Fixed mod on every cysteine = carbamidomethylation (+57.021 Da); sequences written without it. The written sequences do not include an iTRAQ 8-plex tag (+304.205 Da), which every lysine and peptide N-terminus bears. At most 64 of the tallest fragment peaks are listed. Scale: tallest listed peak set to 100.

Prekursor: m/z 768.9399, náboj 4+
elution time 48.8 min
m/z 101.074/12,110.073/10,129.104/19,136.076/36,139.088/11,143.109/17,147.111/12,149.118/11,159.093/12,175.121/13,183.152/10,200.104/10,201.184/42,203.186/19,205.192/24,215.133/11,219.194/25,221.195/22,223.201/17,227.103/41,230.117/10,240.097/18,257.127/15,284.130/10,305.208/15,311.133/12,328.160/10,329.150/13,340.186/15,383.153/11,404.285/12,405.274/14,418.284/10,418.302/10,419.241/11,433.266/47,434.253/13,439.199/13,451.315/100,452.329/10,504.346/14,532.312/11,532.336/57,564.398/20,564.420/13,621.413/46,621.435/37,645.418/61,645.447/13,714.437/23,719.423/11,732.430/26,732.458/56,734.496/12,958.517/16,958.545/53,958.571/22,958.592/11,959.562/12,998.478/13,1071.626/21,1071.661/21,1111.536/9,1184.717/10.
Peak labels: y1 +K 451.315, y2 +L 564.398, y3 +G 621.413, y4 +L 734.496, b2 +GA 433.266, b3 +V 532.336, b4 +L 645.418, b5 +S 732.458, b7 +PE 958.545, b8 +L 1071.626, b9 +L 1184.717, b5-H2O 714.437, a2 405.274, a3 504.346, QQA internal 328.160, PEL internal 340.186, tag ion 305.208
Proposed peptides: {"GAVLSPELLQQQAQEAAATQLGLK": "90%"}
Molecular formula: C121[13C]14H230N36[15N]2O42
Theoretical neutral mass: 3071.7440 Da
Share of listed intensity explained: 43%
Protein match: Protoporphyrinogen oxidase (PPOX, A0ABI7Y4G5)
Location: 392-415
Organism: Felis catus
Neutral mass: 3071.730 Da
Order not shown by the fragments: G1-A2, P6-E7, Q10-Q20

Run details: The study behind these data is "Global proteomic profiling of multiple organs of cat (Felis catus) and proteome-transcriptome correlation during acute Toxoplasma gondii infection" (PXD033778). The material is from Felis catus. Sample conditions: time: 7 days post-infection. Protease used: trypsin. Acquisition was done on TripleTOF 5600.